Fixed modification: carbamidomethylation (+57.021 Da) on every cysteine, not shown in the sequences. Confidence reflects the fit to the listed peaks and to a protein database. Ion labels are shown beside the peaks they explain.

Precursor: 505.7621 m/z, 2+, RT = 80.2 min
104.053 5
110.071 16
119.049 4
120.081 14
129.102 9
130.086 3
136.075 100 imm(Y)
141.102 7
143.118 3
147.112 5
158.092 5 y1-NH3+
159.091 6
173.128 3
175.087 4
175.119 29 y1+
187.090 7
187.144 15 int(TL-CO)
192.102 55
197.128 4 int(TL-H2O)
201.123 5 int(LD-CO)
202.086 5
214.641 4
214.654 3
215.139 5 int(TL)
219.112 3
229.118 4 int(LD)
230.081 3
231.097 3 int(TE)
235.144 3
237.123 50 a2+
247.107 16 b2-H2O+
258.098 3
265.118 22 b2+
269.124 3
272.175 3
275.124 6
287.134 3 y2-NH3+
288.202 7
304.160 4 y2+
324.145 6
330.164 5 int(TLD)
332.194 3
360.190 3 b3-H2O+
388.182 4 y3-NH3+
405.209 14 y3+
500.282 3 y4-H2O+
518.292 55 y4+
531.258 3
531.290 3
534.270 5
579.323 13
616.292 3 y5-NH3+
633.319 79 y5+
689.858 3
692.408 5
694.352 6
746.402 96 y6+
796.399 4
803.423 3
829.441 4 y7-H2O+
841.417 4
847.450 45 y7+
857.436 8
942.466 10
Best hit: YTLDLTER (prob. 0.40) or YTIDLTER (prob. 0.40) or YTIDITER (prob. 0.15)
Leucine and isoleucine cannot be told apart here.
Measured neutral mass: 1009.510 Da

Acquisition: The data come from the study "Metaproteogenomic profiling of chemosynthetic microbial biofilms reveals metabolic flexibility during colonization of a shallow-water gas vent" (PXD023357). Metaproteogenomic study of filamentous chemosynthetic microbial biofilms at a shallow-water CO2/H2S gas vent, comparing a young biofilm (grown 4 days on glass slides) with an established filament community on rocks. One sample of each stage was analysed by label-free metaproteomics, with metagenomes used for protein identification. Recorded for this sample: organism: microbial mat metagenome (Epsilon- and Gammaproteobacteria); material: filamentous microbial biofilm; setting: shallow-water marine gas vent, about 3 m depth; extract: total protein, Laemmli buffer and urea, in-gel trypsin digest; method: label-free nanoLC-MS/MS, C18, Q Exactive HF, data-dependent acquisition. Proteins were subjected to digestion with trypsin.